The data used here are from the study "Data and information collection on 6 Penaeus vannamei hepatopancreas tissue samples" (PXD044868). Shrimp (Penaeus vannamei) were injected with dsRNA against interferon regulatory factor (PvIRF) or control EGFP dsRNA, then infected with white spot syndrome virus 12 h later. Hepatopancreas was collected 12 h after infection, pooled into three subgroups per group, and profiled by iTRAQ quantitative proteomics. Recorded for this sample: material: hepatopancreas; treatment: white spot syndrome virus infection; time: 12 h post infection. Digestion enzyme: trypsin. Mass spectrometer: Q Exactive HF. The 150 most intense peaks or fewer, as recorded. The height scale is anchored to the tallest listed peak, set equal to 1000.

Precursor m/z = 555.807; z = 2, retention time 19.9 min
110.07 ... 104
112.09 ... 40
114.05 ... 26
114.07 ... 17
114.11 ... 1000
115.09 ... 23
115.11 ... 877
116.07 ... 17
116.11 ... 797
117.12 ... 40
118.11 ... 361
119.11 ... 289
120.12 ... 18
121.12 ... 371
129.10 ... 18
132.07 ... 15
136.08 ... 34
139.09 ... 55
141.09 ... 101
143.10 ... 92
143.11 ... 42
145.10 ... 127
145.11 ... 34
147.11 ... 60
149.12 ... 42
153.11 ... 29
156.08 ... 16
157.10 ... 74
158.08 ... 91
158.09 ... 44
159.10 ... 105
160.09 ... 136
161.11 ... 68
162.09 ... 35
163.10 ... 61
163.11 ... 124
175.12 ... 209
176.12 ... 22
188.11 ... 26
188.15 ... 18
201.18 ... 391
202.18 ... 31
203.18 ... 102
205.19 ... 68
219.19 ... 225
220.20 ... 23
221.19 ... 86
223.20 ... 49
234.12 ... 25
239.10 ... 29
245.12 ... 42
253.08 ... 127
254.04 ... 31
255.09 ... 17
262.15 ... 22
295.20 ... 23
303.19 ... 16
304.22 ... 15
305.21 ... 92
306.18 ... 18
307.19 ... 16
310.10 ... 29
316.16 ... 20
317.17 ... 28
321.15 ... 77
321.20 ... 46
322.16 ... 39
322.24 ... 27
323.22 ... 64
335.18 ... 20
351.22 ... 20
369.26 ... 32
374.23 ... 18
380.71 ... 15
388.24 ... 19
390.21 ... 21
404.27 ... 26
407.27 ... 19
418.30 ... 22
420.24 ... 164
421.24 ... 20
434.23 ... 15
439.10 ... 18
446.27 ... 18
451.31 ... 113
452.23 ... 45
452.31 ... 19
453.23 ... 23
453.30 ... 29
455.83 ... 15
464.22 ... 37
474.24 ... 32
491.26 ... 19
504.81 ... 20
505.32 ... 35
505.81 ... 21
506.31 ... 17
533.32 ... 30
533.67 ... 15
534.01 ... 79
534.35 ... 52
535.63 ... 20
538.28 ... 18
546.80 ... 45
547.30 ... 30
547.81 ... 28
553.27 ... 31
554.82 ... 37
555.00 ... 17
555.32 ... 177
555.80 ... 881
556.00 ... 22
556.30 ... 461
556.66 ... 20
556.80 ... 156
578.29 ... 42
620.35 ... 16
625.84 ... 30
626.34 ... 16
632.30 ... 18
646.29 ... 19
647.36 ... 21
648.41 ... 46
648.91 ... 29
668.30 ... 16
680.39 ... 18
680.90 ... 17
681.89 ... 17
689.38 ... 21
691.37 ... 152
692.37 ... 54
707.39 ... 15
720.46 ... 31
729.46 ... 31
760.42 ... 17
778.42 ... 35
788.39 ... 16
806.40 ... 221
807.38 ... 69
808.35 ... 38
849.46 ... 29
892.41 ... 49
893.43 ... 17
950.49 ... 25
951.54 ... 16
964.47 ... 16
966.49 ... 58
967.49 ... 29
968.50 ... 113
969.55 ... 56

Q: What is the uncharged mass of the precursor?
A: From (m/z − 1.00728) × 2 we get 1109.599 Da.

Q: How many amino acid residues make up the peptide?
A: Length: 8 residues.

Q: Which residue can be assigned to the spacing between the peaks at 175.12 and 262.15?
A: Here the gap is 87.03, a match for serine (S) with its residue mass of 87.03.

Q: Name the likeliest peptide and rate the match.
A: {"(+304.21)-DLSSAASR": 0.99}

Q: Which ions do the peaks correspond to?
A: 112.09 imm. R-NH3; 114.11 tag reporter; 115.11 tag reporter; 116.11 tag reporter; 117.12 tag reporter; 118.11 tag reporter; 119.11 tag reporter; 120.12 tag reporter; 121.12 tag reporter; 158.09 y_1-NH3+; 175.12 y_1+; 245.12 y_2-NH3+; 262.15 y_2+; 316.16 y_3-NH3+; 420.24 b_1+; 421.24 b_1+ 13C; 474.24 y_5-NH3+; 491.26 y_5+; 533.32 b_2+; 546.80 parent-H2O++; 547.30 parent-H2O++ 13C; 547.81 parent-H2O++ 13C2; 555.80 parent++; 556.30 parent++ 13C; 578.29 y_6+; 620.35 b_3+; 689.38 b_4-H2O+; 691.37 y_7+; 692.37 y_7+ 13C; 707.39 b_4+; 760.42 b_5-H2O+; 778.42 b_5+; 849.46 b_6+

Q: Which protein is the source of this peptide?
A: Putative Ras GTPase-activating protein isoform X1 (C7M84_023502, A0A423U3P9), residues 549 to 556.

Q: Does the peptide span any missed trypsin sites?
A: No site was missed.

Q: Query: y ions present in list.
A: y1, y2, y5, y6 and y7.

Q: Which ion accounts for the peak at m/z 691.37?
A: It is y_7+ at m/z 691.37: the last 7 residues (LSSAASR), charge 1+.